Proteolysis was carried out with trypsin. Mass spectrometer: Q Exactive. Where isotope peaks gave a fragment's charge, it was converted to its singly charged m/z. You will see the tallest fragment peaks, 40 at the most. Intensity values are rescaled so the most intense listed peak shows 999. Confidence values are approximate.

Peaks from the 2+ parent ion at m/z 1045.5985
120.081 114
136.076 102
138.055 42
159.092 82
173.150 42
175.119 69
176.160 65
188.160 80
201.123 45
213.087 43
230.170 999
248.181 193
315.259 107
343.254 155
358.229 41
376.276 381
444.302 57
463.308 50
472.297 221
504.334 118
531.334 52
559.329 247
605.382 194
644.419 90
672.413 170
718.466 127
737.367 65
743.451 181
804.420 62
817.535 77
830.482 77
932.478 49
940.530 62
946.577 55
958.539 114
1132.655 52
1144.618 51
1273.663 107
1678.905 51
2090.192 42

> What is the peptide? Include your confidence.
[TMT6plex]-LESLASQWEVLTQK[TMT6plex]
Confidence in the match: 0.99

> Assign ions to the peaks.
159.092 [immonium W] | 201.123 [internal SL] | 230.170 [whole tag] | 315.259 [a1] | 343.254 [b1] | 376.276 [y1] | 444.302 [a2] | 472.297 [b2] | 504.334 [y2] | 531.334 [a3] | 559.329 [b3] | 605.382 [y3] | 644.419 [a4] | 672.413 [b4] | 718.466 [y4] | 743.451 [b5] | 817.535 [y5] | 830.482 [b6] | 940.530 [b7-H2O] | 946.577 [y6] | 958.539 [b7] | 1132.655 [y7] | 1144.618 [b8] | 1273.663 [b9] | 2090.192 [p]

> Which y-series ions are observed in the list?
y1, y2, y3, y4, y5, y6 and y7.

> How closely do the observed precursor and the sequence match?
0.0 ppm, based on a calculated m/z of 1045.5985.